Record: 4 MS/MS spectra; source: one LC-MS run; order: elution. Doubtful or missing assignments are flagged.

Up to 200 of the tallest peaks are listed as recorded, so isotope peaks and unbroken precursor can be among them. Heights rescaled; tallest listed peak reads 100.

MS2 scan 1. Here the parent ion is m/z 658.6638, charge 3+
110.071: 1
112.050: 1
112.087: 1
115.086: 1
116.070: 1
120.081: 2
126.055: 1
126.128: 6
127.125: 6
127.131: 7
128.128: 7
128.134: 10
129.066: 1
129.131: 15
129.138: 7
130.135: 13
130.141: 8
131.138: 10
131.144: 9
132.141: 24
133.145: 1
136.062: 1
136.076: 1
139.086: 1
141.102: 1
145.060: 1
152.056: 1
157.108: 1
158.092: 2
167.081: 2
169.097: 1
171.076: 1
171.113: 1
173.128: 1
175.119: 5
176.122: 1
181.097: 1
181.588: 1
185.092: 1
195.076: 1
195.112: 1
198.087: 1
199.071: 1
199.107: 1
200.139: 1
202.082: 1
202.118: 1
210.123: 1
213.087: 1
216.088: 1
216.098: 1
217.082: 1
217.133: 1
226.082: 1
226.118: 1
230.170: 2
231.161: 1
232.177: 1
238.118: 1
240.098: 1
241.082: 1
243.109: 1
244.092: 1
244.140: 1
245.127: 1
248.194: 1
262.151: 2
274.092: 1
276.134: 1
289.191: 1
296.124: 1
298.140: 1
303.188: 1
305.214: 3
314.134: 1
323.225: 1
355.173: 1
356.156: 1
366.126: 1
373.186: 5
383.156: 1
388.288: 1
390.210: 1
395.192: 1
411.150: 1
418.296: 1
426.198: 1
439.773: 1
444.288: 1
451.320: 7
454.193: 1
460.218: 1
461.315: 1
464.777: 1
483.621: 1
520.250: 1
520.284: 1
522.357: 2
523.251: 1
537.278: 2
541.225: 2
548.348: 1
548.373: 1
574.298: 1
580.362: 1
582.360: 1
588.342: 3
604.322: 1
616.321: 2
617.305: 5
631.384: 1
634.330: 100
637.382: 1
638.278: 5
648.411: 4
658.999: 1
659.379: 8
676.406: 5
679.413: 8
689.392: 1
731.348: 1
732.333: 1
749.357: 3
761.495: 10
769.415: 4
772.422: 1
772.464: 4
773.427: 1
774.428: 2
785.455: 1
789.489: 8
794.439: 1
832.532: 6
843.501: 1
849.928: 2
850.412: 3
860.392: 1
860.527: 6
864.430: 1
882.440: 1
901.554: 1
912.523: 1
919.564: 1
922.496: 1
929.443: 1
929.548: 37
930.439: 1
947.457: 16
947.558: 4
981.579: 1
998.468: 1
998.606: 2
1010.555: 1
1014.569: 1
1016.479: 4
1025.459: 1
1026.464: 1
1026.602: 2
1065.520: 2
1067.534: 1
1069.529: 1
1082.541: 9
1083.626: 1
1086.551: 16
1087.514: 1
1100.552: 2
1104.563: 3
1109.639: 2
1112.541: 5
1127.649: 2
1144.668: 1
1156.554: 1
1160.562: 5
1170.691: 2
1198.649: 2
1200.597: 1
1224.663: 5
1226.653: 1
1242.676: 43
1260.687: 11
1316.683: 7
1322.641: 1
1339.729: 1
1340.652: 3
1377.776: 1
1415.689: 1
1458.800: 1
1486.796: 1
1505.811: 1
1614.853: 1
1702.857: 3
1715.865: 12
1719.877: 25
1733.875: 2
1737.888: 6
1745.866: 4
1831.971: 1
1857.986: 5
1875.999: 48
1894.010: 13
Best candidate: [+304.2071]-RSGALAS[+79.9663]PTDPFQSR (0.99)
Fragment annotation: 112.087: immonium R-NH3 | 120.081: immonium F | 126.128: tag reporter | 127.125: tag reporter | 127.131: tag reporter | 128.128: tag reporter | 128.134: tag reporter | 129.066: int. GA | 129.131: tag reporter | 129.138: tag reporter | 130.135: tag reporter | 130.141: tag reporter | 131.138: tag reporter | 131.144: tag reporter | 132.141: tag reporter | 133.145: tag reporter | 145.060: int. SG | 157.108: y1-H2O | 158.092: y1-NH3 | 171.113: int. PT-CO | 175.119: y1 | 176.122: y1 13C | 181.097: int. PT-H2O | 185.092: int. DP-CO | 198.087: int. QS-H2O | 199.071: int. TD-H2O | 199.107: int. PT | 213.087: int. DP | 216.098: int. QS | 217.082: int. TD | 231.161: b1 2+ | 244.140: y2-H2O | 245.127: y2-NH3 | 262.151: y2 | 276.134: int. FQ | 296.124: int. PTD-H2O | 303.188: b3 2+ | 305.214: cleaved tag | 314.134: int. PTD | 373.186: y3-NH3 | 390.210: y3 | 460.218: int. PFQS | 461.315: b1 | 520.250: y4-NH3 | 537.278: y4 | 548.348: b2 | 588.342: b3-NH3 | 616.321: y5-H2O | 617.305: y5-NH3 | 634.330: y5 | 648.411: a4 | 676.406: b4 | 731.348: y6-H2O | 732.333: y6-NH3 | 749.357: y6 | 761.495: a5 | 772.464: b5-NH3 | 789.489: b5 | 832.532: a6 | 843.501: b6-NH3 | 850.412: y7 | 860.527: b6 | 929.443: y8-H2O | 929.548: b7-H3PO4 | 930.439: y8-NH3 | 947.457: y8 | 1016.479: y9-H3PO4 | 1026.602: b8-H3PO4 | 1087.514: y10-H3PO4 | 1127.649: b9-H3PO4 | 1200.597: y11-H3PO4 | 1242.676: b10-H3PO4 | 1322.641: b10-H2O | 1339.729: b11-H3PO4 | 1340.652: b10 | 1415.689: y14-H3PO4 | 1486.796: b12-H3PO4 | 1614.853: b13-H3PO4

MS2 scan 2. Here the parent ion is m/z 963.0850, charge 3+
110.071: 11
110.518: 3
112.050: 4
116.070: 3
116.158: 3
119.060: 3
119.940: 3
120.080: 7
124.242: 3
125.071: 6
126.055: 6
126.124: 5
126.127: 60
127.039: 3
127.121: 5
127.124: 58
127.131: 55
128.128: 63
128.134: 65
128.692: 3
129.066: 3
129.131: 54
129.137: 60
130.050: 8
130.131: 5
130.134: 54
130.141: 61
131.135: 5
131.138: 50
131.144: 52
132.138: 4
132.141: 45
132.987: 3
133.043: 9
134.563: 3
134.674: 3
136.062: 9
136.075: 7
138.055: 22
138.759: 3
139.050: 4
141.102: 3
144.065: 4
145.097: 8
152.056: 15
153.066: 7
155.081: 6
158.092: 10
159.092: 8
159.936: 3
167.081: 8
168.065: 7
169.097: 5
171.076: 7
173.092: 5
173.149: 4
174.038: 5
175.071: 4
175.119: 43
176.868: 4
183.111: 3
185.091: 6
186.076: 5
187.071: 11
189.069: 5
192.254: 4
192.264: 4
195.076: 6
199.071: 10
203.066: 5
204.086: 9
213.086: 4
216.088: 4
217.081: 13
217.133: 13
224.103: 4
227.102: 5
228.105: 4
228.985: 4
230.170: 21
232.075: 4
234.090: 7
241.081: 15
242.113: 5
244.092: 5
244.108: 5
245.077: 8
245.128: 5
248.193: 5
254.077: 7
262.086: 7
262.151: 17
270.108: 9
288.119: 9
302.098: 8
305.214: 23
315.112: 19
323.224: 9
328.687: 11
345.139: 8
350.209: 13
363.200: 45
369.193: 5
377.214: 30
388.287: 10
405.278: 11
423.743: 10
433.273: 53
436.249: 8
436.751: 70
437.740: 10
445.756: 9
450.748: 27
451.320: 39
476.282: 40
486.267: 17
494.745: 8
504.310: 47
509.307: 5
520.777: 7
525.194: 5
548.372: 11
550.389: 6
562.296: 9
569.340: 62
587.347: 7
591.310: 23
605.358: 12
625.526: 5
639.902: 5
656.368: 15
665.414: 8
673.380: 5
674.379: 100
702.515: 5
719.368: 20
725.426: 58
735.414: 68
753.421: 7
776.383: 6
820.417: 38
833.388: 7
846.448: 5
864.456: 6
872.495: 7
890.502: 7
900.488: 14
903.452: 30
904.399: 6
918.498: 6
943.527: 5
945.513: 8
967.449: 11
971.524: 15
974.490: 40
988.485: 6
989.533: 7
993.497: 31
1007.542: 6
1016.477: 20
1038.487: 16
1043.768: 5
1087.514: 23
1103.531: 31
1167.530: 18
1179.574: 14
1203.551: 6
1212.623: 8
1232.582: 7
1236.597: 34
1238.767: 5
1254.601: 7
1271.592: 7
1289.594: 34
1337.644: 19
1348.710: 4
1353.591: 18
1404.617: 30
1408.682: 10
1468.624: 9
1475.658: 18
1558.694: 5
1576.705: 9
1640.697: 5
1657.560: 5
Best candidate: [+304.2071]-QATS[+79.9663]PFAC[+57.0215]TADGEEAM[+15.9949]TQDLTSR (0.99)
Fragment annotation: 120.080: immonium F | 126.124: tag reporter | 126.127: tag reporter | 127.121: tag reporter | 127.124: tag reporter | 127.131: tag reporter | 128.128: tag reporter | 128.134: tag reporter | 129.131: tag reporter | 129.137: tag reporter | 130.131: tag reporter | 130.134: tag reporter | 130.141: tag reporter | 131.135: tag reporter | 131.138: tag reporter | 131.144: tag reporter | 132.138: tag reporter | 132.141: tag reporter | 133.043: immonium C(cam) | 158.092: y1-NH3 | 175.119: y1 | 244.092: int. ADG | 262.151: y2 | 270.108: int. TAD-H2O | 288.119: int. TAD | 302.098: int. DGE | 305.214: cleaved tag | 345.139: int. TQD | 363.200: y3 | 405.278: a1 | 433.273: b1 | 476.282: y4 | 504.310: b2 | 587.347: b3-H2O | 591.310: y5 | 605.358: b3 | 674.379: b4-H3PO4 | 719.368: y6 | 820.417: y7 | 903.452: y8-CH4SO | 918.498: b6-H3PO4 | 967.449: y8 | 974.490: y9-CH4SO | 988.485: a6 | 989.533: b7-H3PO4 | 1016.477: b6 | 1038.487: y9 | 1087.514: b7 | 1103.531: y10-CH4SO | 1167.530: y10 | 1232.582: y11-CH4SO | 1289.594: y12-CH4SO | 1353.591: y12 | 1404.617: y13-CH4SO | 1468.624: y13 | 1475.658: y14-CH4SO | 1576.705: y15-CH4SO | 1640.697: y15

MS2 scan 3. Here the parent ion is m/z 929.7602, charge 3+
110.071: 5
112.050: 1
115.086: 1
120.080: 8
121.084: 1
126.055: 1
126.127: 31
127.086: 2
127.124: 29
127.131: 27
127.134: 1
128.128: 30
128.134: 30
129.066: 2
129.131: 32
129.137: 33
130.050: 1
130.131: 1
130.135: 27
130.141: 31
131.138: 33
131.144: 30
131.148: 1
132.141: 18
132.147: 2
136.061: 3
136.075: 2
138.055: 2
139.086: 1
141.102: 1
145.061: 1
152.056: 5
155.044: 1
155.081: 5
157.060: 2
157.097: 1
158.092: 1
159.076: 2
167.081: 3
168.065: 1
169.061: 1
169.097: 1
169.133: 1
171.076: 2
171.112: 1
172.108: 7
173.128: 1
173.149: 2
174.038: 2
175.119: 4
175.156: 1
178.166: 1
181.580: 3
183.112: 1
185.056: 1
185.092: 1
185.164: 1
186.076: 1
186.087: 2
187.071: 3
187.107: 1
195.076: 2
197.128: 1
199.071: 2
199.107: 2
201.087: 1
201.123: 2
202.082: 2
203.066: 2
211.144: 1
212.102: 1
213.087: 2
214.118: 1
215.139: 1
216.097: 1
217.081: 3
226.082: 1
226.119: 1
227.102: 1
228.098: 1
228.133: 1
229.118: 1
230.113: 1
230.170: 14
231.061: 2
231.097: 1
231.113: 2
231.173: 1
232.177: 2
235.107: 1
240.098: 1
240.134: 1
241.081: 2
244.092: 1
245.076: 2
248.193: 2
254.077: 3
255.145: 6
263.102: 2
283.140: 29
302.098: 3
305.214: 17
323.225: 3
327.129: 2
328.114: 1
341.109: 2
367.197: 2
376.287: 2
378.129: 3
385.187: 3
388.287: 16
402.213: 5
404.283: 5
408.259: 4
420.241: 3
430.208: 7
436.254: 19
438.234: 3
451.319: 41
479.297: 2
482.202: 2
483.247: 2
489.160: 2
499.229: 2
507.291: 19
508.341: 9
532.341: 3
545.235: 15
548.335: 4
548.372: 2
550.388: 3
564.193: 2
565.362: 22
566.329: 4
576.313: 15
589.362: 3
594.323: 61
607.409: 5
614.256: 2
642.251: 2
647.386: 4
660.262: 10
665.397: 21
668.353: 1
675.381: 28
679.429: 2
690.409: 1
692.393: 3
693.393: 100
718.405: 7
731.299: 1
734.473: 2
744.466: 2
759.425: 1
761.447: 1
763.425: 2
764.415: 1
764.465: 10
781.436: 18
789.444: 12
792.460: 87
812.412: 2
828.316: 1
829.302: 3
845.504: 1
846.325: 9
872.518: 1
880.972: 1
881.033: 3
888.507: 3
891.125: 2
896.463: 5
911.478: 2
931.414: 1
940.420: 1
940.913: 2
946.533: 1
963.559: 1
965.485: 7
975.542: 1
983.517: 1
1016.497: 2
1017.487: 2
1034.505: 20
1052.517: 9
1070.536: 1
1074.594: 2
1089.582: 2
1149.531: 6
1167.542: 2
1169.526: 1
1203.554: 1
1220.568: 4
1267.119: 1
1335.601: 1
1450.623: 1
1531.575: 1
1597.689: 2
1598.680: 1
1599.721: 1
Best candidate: [+304.2071]-MASVVPGQFDDADSS[+79.9663]DSENK[+304.2071] (0.90); or [+304.2071]-MASVVPGQFDDADS[+79.9663]SDSENK[+304.2071] (0.10)
Fragment annotation (top candidate): 120.080: immonium F | 121.084: immonium F 13C | 126.127: tag reporter | 127.086: int. PG-CO | 127.124: tag reporter | 127.131: tag reporter | 127.134: tag reporter | 128.128: tag reporter | 128.134: tag reporter | 129.131: tag reporter | 129.137: tag reporter | 130.131: tag reporter | 130.135: tag reporter | 130.141: tag reporter | 131.138: tag reporter | 131.144: tag reporter | 131.148: tag reporter | 132.141: tag reporter | 132.147: tag reporter | 155.081: int. PG | 158.092: int. GQ-CO | 159.076: int. AS | 169.097: int. SV-H2O | 169.133: int. VP-CO | 185.056: int. DS-H2O | 186.087: int. GQ | 187.071: int. DA | 187.107: int. SV | 197.128: int. VP | 199.071: int. SE-H2O | 203.066: int. DS | 216.097: int. EN-CO | 217.081: int. SE | 226.082: int. EN-H2O | 231.061: int. DD | 235.107: int. FD-CO | 244.092: int. EN | 263.102: int. FD | 283.140: int. PGQ | 302.098: int. DDA | 305.214: cleaved tag | 378.129: int. FDD | 408.259: a1 | 430.208: int. PGQF | 436.254: b1 | 451.319: y1 | 479.297: a2 | 483.247: y6-H3PO4 2+ | 507.291: b2 | 545.235: int. PGQFD | 548.335: y2-NH3 | 565.362: y2 | 566.329: a3 | 576.313: b3-H2O | 594.323: b3 | 660.262: int. PGQFDD | 665.397: a4 | 675.381: b4-H2O | 693.393: b4 | 763.425: y4-H2O | 764.415: y4-NH3 | 764.465: a5 | 781.436: y4 | 792.460: b5 | 896.463: y5 | 946.533: b7 | 965.485: y6-H3PO4 | 1052.517: y7-H3PO4 | 1074.594: b8 | 1167.542: y8-H3PO4

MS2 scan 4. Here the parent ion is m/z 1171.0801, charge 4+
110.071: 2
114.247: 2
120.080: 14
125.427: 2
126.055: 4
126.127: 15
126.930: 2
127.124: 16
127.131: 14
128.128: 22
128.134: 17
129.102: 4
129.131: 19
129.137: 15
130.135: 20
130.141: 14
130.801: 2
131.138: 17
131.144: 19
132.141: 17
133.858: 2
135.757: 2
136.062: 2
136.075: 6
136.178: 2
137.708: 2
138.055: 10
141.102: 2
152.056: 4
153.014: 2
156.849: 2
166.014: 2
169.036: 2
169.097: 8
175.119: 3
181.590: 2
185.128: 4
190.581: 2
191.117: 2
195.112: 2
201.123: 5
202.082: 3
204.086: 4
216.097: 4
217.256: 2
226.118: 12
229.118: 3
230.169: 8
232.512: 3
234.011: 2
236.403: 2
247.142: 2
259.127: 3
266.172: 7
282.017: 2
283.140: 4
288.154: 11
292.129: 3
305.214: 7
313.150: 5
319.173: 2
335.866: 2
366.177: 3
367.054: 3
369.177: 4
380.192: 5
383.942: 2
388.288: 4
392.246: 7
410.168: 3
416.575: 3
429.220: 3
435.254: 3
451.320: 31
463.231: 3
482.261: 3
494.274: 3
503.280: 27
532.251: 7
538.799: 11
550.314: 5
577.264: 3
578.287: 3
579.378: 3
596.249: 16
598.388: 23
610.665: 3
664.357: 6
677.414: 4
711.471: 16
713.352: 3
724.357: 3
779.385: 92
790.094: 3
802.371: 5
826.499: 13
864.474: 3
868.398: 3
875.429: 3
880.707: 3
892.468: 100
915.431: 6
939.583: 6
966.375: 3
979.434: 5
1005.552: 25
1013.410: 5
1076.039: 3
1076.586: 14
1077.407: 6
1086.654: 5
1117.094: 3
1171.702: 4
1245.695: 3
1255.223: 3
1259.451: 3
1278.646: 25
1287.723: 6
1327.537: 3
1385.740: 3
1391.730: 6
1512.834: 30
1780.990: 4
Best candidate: [+304.2071]-SSANDLLASDIFASEPPGQM[+15.9949]S[+79.9663]PTGQPAVPQSNFLDLFK[+304.2071] (0.65); or [+304.2071]-SSANDLLASDIFAS[+79.9663]EPPGQM[+15.9949]SPTGQPAVPQSNFLDLFK[+304.2071] (0.15); or [+304.2071]-SSANDLLASDIFASEPPGQM[+15.9949]SPT[+79.9663]GQPAVPQSNFLDLFK[+304.2071] (0.05)
Fragment annotation (top candidate): 120.080: immonium F | 126.127: tag reporter | 127.124: tag reporter | 127.131: tag reporter | 128.128: tag reporter | 128.134: tag reporter | 129.131: tag reporter | 129.137: tag reporter | 130.135: tag reporter | 130.141: tag reporter | 131.138: tag reporter | 131.144: tag reporter | 132.141: tag reporter | 141.102: int. PA-CO | 169.097: int. PA | 185.128: int. LA | 195.112: int. PP | 201.123: int. DL-CO | 202.082: int. SN | 216.097: int. QS | 226.118: int. QP | 229.118: int. DL | 283.140: int. PGQ | 305.214: cleaved tag | 313.150: int. PQS | 380.192: int. PPGQ | 392.246: b1 | 451.320: y1 | 550.314: b3 | 598.388: y2 | 664.357: b4 | 711.471: y3 | 779.385: b5 | 826.499: y4 | 864.474: a6 | 892.468: b6 | 939.583: y5 | 1005.552: b7 | 1076.586: b8 | 1086.654: y6 | 1278.646: b10 | 1287.723: y8 | 1391.730: b11 | 1512.834: y10

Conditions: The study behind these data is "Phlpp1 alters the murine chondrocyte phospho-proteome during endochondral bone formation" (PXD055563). Origin (species): Mus musculus. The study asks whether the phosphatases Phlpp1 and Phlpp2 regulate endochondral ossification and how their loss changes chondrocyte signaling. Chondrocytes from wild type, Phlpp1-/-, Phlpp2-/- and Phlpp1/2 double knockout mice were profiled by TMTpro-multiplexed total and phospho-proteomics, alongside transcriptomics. Sample conditions: material: chondrocytes; extract: phosphopeptide enriched (Fe-NTA); fraction: 07. The digesting enzyme was trypsin. The spectra were recorded on Orbitrap Fusion Lumos.